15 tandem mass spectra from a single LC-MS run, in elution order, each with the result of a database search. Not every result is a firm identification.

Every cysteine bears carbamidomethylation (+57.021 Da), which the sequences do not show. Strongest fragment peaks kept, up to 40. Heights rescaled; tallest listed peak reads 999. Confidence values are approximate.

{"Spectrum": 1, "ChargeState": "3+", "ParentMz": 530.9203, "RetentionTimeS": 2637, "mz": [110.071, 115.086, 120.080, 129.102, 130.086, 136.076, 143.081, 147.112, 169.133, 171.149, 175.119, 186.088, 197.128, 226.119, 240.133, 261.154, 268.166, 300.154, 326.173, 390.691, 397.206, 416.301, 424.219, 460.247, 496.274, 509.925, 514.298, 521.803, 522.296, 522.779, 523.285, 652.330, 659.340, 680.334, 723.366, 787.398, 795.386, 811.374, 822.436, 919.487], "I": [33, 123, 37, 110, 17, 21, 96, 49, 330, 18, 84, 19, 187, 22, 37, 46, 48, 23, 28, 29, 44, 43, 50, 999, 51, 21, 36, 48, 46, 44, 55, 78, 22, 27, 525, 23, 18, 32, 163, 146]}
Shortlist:
#1 RIPM[Oxidation]HEMSAAEFR | 0.90
Residues whose order the peaks leave open: R1-H5, S8-A10, E11-F12
Fragment ions: 110.071 = imm(H); 120.080 = imm(F); 175.119 = y1; 226.119 = y3++; 326.173 = b5++; 390.691 = b6++; 496.274 = b4-H2O; 680.334 = y6; 811.374 = y7
Likely co-fragmented peptide: AAPVAEVYNK (2+, m/z 531.28): 143.081 = b2; 147.112 = y1; 240.133 = b3; 261.154 = y2; 424.219 = y3; 523.285 = y4; 652.330 = y5; 723.366 = y6; 822.436 = y7; 919.487 = y8

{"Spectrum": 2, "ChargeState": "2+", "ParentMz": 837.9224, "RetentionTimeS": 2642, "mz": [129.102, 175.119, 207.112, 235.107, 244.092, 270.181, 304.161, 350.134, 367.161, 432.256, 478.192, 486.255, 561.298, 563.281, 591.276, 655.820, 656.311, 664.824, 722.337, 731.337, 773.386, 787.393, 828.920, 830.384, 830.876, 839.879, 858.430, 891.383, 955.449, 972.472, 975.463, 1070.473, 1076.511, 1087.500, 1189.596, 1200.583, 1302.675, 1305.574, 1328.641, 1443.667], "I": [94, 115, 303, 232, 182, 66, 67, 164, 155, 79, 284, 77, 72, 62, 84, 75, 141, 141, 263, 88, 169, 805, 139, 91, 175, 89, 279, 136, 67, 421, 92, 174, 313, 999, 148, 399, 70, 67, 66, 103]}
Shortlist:
#1 DKELITSYTQHSPR | 0.85
Residues whose order the peaks leave open: D1-E3, S7-P13
Fragment ions: 175.119 = y1; 486.255 = b4; 828.920 = parent-H2O++; 975.463 = y8; 1076.511 = y9; 1189.596 = y10; 1302.675 = y11

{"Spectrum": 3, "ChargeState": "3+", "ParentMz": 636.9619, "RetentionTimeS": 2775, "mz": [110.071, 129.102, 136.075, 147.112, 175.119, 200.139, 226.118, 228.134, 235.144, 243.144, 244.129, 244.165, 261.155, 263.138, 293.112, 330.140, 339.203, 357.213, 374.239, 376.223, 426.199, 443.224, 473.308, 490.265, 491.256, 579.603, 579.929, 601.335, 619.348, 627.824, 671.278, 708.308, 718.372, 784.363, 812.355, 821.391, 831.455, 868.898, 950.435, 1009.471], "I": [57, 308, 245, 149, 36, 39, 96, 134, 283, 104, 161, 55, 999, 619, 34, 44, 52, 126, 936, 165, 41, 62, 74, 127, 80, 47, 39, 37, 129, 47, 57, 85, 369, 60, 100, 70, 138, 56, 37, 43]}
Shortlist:
#1 ATLGGEKSDEHLYDSMR | 0.90
Residues whose order the peaks leave open: A1-T2, G4-H11, Y13-M16
Fragment ions: 110.071 = imm(H); 136.075 = imm(Y); 175.119 = y1; 579.603 = y15+++; 671.278 = y5; 784.363 = y6; 812.355 = y14++; 868.898 = y15++

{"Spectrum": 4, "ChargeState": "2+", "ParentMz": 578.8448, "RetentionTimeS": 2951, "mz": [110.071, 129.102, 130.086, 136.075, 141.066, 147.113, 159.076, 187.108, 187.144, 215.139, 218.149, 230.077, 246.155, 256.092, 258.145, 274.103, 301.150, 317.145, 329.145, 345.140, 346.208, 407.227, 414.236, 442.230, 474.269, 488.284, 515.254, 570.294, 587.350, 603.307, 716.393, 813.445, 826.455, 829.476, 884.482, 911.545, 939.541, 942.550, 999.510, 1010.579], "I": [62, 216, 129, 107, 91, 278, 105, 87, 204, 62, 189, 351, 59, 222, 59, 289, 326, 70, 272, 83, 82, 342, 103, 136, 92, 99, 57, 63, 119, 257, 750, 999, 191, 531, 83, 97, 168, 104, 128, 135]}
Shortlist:
#1 TINRPPFIAK | 0.90
Residues whose order the peaks leave open: T1-I2, N3-F7
Fragment ions: 129.102 = y1-H2O; 130.086 = y1-NH3; 147.113 = y1; 187.144 = a2; 215.139 = b2; 218.149 = y2; 826.455 = b7; 911.545 = a8; 939.541 = b8; 942.550 = y8; 1010.579 = b9
Likely co-fragmented peptide: GTDAPEVIEAR (2+, m/z 579.29): 159.076 = b2; 246.155 = y2; 274.103 = b3; 345.140 = b4; 488.284 = y4; 587.350 = y5; 716.393 = y6; 813.445 = y7; 884.482 = y8; 999.510 = y9

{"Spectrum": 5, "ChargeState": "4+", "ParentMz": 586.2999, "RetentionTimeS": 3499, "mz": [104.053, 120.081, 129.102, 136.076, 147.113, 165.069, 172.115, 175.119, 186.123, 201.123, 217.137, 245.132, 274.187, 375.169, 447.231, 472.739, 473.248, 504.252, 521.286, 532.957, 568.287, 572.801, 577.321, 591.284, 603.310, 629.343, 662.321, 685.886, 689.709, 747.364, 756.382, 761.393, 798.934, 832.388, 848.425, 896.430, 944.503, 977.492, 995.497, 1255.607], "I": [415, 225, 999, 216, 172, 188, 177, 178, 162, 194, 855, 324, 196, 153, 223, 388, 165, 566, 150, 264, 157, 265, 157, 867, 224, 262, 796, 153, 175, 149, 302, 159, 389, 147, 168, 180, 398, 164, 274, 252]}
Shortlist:
#1 M[Oxidation]QVGDKAPEILGINEKGEEIR | 0.90
Residues whose order the peaks leave open: M1-Q2, G4-A7, P8-E9, G12-K16, G17-I20
Fragment ions: 104.053 = imm(M); 175.119 = y1; 375.169 = b3; 532.957 = y14+++; 572.801 = y10++; 603.310 = y5; 629.343 = y11++; 685.886 = y12++; 689.709 = y19+++; 798.934 = y14++
Likely co-fragmented peptide: MLAGKPYFSVASGGGTGR (3+, m/z 585.96): 245.132 = b2; 447.231 = y5; 504.252 = y6; 591.284 = y7; 662.321 = y8; 761.393 = y9; 848.425 = y10; 995.497 = b9; 1255.607 = y13

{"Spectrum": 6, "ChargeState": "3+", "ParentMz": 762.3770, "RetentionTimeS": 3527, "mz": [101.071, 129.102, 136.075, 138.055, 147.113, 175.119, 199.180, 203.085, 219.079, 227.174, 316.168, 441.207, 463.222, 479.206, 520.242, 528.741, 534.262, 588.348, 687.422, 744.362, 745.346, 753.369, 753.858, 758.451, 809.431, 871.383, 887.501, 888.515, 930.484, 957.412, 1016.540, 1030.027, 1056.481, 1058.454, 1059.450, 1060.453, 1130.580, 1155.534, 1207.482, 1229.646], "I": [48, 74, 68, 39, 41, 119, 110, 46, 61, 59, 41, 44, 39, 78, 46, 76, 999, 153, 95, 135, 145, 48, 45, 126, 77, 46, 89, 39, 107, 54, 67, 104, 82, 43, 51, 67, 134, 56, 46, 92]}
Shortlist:
#1 HKTDSEQMVVNEEAVSIVNR | 0.90
Residues whose order the peaks leave open: H1-M8, S16-N19
Fragment ions: 101.071 = imm(Q); 175.119 = y1; 479.206 = b8++; 528.741 = b9++; 588.348 = y5; 687.422 = y6; 758.451 = y7; 887.501 = y8; 957.412 = b8; 1016.540 = y9; 1056.481 = b9; 1130.580 = y10; 1155.534 = b10; 1229.646 = y11

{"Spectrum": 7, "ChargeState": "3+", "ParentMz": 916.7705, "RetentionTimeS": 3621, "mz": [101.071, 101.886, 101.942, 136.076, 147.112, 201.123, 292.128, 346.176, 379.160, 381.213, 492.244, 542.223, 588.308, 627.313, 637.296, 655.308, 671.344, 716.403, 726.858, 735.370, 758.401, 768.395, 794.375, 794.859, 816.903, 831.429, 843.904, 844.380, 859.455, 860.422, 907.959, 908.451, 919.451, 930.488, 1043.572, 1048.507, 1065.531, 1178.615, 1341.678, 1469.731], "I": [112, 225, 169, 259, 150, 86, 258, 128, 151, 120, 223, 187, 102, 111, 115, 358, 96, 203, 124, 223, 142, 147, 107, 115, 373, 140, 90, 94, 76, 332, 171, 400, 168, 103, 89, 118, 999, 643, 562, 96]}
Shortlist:
#1 ANQFSEQYHHNYSVLATPAEGLSGK | 0.60
Fragment ions: 101.071 = imm(Q); 136.076 = imm(Y); 147.112 = y1; 758.401 = y8; 859.455 = y9; 930.488 = y10; 1043.572 = y11
Likely co-fragmented peptide: ISYQYIFSDKNNNVK (2+, m/z 916.96): 201.123 = b2; 492.244 = b4; 588.308 = y5; 655.308 = b5; 716.403 = y6; 768.395 = b6; 831.429 = y7; 1065.531 = y9; 1178.615 = y10; 1341.678 = y11; 1469.731 = y12

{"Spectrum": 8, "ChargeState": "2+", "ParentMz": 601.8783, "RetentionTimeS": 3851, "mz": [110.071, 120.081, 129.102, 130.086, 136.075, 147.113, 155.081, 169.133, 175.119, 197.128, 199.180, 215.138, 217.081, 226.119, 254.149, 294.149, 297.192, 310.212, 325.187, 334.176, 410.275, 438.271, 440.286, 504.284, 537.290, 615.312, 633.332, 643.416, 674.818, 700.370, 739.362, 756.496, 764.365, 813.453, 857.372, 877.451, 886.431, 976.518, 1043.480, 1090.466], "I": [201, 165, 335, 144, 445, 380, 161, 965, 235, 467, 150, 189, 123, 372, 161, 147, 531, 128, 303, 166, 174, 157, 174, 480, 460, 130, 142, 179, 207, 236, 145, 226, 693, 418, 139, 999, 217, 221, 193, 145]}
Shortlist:
#1 IGYLLGLPTKK | 0.90
Residues whose order the peaks leave open: I1-Y3, G6-K10
Fragment ions: 129.102 = y1-H2O; 130.086 = y1-NH3; 136.075 = imm(Y); 147.113 = y1; 334.176 = b3; 643.416 = y6; 756.496 = y7
Likely co-fragmented peptide: AGPVLMEPIM[Oxidation]K (2+, m/z 601.32): 226.119 = b3; 294.149 = y2; 325.187 = b4; 438.271 = b5; 504.284 = y4; 633.332 = y5; 764.365 = y6; 877.451 = y7; 976.518 = y8

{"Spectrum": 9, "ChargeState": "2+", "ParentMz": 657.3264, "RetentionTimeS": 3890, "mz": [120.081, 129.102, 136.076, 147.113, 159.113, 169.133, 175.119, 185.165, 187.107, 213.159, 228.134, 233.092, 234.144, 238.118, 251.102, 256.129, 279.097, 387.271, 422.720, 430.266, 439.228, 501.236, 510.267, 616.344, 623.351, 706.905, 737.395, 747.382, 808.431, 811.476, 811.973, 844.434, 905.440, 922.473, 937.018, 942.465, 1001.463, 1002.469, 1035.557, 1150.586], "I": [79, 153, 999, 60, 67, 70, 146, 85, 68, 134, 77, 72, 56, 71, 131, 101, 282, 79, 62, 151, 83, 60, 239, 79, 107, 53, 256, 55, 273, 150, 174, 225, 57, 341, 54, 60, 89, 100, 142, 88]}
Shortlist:
#1 YDLNANIATYR | 0.99
Residues whose order the peaks leave open: T9-Y10
Fragment ions: 136.076 = imm(Y); 175.119 = y1; 228.134 = internal-LN; 251.102 = a2; 279.097 = b2; 439.228 = y3; 510.267 = y4; 623.351 = y5; 737.395 = y6; 808.431 = y7; 905.440 = y8-NH3; 922.473 = y8; 1035.557 = y9; 1150.586 = y10

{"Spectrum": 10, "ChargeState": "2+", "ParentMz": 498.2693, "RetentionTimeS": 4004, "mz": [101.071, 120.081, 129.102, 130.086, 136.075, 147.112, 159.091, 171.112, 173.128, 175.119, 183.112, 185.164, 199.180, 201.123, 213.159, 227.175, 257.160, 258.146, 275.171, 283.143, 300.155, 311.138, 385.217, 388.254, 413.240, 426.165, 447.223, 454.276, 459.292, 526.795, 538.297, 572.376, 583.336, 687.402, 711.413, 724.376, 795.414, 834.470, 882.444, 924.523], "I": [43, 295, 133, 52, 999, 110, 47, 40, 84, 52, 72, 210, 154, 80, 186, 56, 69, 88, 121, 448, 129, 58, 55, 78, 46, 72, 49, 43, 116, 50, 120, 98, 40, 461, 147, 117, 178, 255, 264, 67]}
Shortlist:
#1 ISAWSIYR | 0.99
Residues whose order the peaks leave open: S5-Y7
Fragment ions: 136.075 = imm(Y); 159.091 = imm(W); 173.128 = a2; 175.119 = y1; 183.112 = b2-H2O; 201.123 = b2; 538.297 = y4; 724.376 = y5; 795.414 = y6; 882.444 = y7

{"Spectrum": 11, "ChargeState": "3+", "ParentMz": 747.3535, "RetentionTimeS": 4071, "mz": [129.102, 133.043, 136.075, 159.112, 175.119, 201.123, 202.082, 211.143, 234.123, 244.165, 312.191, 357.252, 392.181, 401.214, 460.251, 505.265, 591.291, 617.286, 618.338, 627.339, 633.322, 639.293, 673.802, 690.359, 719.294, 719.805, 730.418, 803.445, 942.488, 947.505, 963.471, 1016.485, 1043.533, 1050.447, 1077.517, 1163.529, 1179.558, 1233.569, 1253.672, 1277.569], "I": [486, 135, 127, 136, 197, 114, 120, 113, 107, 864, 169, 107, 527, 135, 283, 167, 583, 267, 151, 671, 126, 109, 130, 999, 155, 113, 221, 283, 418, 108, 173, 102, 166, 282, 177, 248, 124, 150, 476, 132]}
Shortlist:
#1 LSEGNHPEDAINCIVMSPTR | 0.90
Residues whose order the peaks leave open: L1-S2, E3-A10, S17-T19
Fragment ions: 133.043 = imm(C(cam)); 175.119 = y1; 201.123 = b2; 460.251 = y4; 591.291 = y5; 639.293 = b12++; 690.359 = y6; 803.445 = y7; 963.471 = y8; 1050.447 = b10; 1077.517 = y9; 1163.529 = b11; 1277.569 = b12

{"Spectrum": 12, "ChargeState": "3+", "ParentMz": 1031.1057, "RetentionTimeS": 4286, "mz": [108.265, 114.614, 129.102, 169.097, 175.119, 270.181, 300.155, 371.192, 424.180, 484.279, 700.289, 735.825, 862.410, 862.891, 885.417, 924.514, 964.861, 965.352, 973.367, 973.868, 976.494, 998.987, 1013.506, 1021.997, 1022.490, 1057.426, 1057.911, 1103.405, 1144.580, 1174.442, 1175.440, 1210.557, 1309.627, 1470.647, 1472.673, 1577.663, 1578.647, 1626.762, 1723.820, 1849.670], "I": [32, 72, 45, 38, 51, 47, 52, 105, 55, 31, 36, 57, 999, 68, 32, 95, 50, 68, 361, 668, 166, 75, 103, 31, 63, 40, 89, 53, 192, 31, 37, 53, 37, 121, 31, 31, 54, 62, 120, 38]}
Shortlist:
#1 KCPQTTFIPAPPNDSTCGCNECSFM[Oxidation]R | 0.45
#2 KCPQTTFIPAP[Oxidation]PNDSTCGCNECSFMR | 0.10
#3 KCPQTTFIPAPP[Oxidation]NDSTCGCNECSFMR | 0.10
Fragment ions for the leading candidate: 175.119 = y1; 965.352 = y16-H2O++; 976.494 = b8; 1144.580 = b10

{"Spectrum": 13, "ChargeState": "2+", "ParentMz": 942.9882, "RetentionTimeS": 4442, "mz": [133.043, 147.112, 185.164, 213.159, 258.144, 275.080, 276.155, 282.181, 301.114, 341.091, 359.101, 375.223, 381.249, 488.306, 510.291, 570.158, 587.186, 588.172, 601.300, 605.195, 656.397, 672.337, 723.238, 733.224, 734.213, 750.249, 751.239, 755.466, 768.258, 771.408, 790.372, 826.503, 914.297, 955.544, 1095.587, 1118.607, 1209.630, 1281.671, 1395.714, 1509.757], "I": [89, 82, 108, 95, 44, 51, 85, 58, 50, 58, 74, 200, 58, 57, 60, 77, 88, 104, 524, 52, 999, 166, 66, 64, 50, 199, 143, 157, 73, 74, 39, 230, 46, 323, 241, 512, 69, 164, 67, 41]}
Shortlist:
#1 IVANDYNPNIVAPPEMK | 0.85
Residues whose order the peaks leave open: I1-V2, A3-Y6, P8-I10, P13-M16
Fragment ions: 147.112 = y1; 185.164 = a2; 213.159 = b2; 301.114 = internal-AND; 381.249 = internal-IVAP; 601.300 = y5; 672.337 = y6; 771.408 = y7; 790.372 = b7; 1095.587 = y10; 1209.630 = y11
Likely co-fragmented peptide: ESCNNYYEAVPAIVEK (2+, m/z 943.43): 276.155 = y2; 375.223 = y3; 488.306 = y4; 605.195 = b5; 656.397 = y6; 755.466 = y7; 768.258 = b6; 826.503 = y8; 955.544 = y9; 1118.607 = y10; 1281.671 = y11; 1395.714 = y12; 1509.757 = y13

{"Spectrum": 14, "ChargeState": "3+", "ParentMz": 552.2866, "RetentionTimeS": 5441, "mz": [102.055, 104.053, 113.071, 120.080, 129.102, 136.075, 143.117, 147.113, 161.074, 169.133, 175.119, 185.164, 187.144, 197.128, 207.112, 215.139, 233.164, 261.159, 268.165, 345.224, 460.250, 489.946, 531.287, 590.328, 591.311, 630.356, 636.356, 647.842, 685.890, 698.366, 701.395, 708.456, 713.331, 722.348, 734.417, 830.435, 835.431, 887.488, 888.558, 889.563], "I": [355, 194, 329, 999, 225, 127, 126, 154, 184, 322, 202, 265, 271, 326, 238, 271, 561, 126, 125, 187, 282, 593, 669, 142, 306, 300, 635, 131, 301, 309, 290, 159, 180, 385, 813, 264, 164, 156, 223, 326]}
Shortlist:
#1 SFLTEEILMANSTAK | 0.90
Residues whose order the peaks leave open: S1-I7, A10-A14
Fragment ions: 102.055 = imm(E); 104.053 = imm(M); 120.080 = imm(F); 129.102 = y1-H2O; 147.113 = y1; 207.112 = a2; 591.311 = y6; 722.348 = y7; 835.431 = y8
Likely co-fragmented peptide: VIGQDEAIEAVADAVR (3+, m/z 552.62): 175.119 = y1; 345.224 = y3; 460.250 = y4; 531.287 = y5; 630.356 = y6; 701.395 = y7; 830.435 = y8

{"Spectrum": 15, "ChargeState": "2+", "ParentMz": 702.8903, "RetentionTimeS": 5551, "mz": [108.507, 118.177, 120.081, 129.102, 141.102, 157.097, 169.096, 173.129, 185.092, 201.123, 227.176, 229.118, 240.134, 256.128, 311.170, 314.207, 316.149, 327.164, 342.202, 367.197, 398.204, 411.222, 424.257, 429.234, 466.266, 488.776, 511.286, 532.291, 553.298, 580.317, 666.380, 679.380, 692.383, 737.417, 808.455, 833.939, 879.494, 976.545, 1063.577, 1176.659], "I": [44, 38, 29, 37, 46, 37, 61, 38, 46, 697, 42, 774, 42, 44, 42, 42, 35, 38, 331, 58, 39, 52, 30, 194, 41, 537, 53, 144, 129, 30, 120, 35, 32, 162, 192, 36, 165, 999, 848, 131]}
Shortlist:
#1 DLISPAAALSVGYK | 0.99
Residues whose order the peaks leave open: D1-L2, G12-K14
Fragment ions: 129.102 = y1-H2O; 141.102 = internal-PA-CO; 157.097 = internal-VG; 169.096 = internal-PA; 185.092 = internal-SP; 201.123 = a2; 227.176 = internal-LI; 229.118 = b2; 240.134 = internal-PAA; 256.128 = internal-SPA; 311.170 = internal-PAAA; 314.207 = a3; 327.164 = internal-SPAA; 342.202 = b3; 367.197 = y3; 411.222 = b4-H2O; 424.257 = internal-PAAAL; 429.234 = b4; 466.266 = y4; 488.776 = y10++; 511.286 = internal-PAAALS; 532.291 = y11++; 553.298 = y5; 580.317 = y12-NH3++; 666.380 = y6; 737.417 = y7; 808.455 = y8; 879.494 = y9; 976.545 = y10; 1063.577 = y11; 1176.659 = y12

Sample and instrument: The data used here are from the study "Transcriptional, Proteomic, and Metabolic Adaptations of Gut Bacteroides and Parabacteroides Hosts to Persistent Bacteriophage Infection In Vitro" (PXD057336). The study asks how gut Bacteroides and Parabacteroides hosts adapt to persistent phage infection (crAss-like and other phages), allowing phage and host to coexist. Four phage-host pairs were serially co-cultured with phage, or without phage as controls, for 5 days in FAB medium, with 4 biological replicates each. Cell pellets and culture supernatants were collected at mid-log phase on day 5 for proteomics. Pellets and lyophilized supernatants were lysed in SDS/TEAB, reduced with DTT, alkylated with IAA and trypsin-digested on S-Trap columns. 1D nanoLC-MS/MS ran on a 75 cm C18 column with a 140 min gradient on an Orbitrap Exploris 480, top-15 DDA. The peptides result from digestion with trypsin. Note that the data were acquired on Orbitrap Exploris 480 with HCD fragmentation.